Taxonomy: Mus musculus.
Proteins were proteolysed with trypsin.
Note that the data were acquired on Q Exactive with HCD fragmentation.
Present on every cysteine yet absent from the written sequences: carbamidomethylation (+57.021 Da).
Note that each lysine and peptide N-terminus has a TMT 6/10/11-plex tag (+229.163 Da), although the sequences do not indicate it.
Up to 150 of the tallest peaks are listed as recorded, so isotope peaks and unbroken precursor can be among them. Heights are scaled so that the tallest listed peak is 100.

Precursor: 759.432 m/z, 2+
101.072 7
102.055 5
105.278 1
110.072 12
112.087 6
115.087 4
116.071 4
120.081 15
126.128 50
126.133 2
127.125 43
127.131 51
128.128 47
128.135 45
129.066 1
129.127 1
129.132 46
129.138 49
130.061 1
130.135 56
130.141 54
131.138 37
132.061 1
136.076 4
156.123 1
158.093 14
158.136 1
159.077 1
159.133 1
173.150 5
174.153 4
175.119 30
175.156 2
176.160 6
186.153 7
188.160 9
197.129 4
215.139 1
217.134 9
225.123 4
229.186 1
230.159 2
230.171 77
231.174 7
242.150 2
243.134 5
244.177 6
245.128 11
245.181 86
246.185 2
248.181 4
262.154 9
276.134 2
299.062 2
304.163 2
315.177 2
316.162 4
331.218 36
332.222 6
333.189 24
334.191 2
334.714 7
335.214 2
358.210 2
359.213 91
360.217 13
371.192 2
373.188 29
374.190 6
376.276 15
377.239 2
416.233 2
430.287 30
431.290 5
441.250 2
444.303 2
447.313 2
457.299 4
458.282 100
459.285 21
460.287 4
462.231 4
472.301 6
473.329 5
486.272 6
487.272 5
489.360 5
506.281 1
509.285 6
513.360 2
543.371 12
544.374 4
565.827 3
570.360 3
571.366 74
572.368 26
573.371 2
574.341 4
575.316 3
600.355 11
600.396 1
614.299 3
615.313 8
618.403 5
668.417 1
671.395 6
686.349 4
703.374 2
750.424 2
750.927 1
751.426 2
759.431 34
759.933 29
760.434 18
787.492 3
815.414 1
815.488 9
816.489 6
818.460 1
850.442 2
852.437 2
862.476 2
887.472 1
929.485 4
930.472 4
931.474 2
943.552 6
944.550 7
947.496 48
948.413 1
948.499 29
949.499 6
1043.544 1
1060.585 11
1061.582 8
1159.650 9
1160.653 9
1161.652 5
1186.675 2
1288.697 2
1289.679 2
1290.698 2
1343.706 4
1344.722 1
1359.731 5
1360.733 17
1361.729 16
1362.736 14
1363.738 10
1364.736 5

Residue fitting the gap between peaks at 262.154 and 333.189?
Gap: 71.035 | Match: alanine (A) | Residue mass: 71.037

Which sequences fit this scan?
EVIPFQLEASR
Confidence: near certain
Other candidates: -

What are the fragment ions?
b2	458.28
b1	359.21
intact tag	230.17
b3	571.37
reporter ion	130.14
reporter ion	130.14
reporter ion	127.13
reporter ion	126.13
reporter ion	129.14
y8	947.50
reporter ion	128.13
reporter ion	129.13
reporter ion	128.14
reporter ion	127.13
reporter ion	131.14
a1	331.22
parent 2+	759.43
a2	430.29
y1	175.12
y8 isotope	948.50
PFQ internal	373.19
parent 2+ isotope	759.93
b3 isotope	572.37
y3	333.19
b2 isotope	459.29
parent 2+ 2nd isotope	760.43
imm. F	120.08
y1-NH3	158.09
b1 isotope	360.22
a3	543.37
y2-NH3	245.13
y9	1060.59
y2	262.15
y10	1159.65
y10 isotope	1160.65
b5	815.49
PFQLE internal	615.31
y9 isotope	1061.58
intact tag isotope	231.17
imm. Q	101.07
b6 isotope	944.55
imm. R-NH3	112.09
b6	943.55
y8 2nd isotope	949.50
a1 isotope	332.22
b5 isotope	816.49
PFQ internal isotope	374.19
IPFQ internal	486.27
imm. E	102.06
a2 isotope	431.29
y10 2nd isotope	1161.65
LE internal	243.13
y6-NH3	686.35
LE-H2O internal	225.12
y8-NH3	930.47
y3-NH3	316.16
b2 2nd isotope	460.29
y4	462.23
y8-H2O	929.49
a3 isotope	544.37
y5	575.32
a5	787.49
y3 isotope	334.19
FQ internal	276.13
parent-H2O 2+ 2nd isotope	751.43
IPF internal	358.21
b3 2nd isotope	573.37
QLE internal	371.19
y6	703.37
y3-H2O	315.18
QL internal	242.15
reporter ion	126.13
parent-H2O 2+	750.42
y7	850.44
y8-NH3 isotope	931.47
b4	668.42
parent-H2O 2+ isotope	750.93
y9-NH3	1043.54
reporter ion	129.13
AS internal	159.08
LE-CO internal	215.14

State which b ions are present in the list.
b1, b2, b3, b4, b5 and b6.

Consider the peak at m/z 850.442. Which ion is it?
m/z: 850.442 | Ion: y7 | Description: the last 7 residues (FQLEASR), charge 1+

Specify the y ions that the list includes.
y1, y2, y3, y4, y5, y6, y7, y8, y9 and y10.

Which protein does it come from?
Rabenosyn-5 (Rbsn, Q80Y56), residues 552 to 562.